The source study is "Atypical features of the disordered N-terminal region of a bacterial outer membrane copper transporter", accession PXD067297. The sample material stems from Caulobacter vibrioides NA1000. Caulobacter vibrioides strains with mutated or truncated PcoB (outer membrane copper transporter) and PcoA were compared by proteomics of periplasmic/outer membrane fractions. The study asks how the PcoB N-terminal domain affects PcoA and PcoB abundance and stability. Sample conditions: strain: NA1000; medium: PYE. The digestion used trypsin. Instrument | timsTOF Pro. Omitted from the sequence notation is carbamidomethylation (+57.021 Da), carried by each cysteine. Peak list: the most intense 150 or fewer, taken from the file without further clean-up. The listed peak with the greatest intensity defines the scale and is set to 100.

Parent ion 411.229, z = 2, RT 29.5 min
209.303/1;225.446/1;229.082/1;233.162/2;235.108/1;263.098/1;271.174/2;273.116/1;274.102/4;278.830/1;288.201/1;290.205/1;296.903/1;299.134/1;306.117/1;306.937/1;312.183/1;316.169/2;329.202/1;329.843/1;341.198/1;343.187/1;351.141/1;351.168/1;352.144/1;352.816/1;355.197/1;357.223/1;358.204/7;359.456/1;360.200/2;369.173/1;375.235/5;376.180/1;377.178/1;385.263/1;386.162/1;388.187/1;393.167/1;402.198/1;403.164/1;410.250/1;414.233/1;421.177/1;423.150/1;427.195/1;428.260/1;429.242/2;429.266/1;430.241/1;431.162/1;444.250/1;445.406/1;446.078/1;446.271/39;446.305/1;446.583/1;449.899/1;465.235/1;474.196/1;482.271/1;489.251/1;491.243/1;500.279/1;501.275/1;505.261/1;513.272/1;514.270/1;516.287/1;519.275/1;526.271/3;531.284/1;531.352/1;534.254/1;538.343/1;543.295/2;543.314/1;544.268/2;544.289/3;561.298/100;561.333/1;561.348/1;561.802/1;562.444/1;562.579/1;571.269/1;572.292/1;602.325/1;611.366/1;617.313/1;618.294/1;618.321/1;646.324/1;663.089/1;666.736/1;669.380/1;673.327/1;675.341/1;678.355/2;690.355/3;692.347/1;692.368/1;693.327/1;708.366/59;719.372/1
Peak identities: 288.201 is y2, 375.235 is y3, 446.271 is y4, 561.298 is y5, 708.366 is y6, 534.254 is b5, 271.174 is y2-NH3, 357.223 is y3-H2O, 358.204 is y3-NH3, 428.260 is y4-H2O, 429.242 is y4-NH3, 544.268 is y5-NH3, 690.355 is y6-H2O, 233.162 is a2, 274.102 is internal DAS, 430.241 is y4-NH3+i
Top hit: LFDASLR
Reliability: 99%
Alternatives: none
Molecular formula: C37H60N10O11 | Theoretical neutral mass: 820.4443 Da | Share of listed intensity explained: 77% | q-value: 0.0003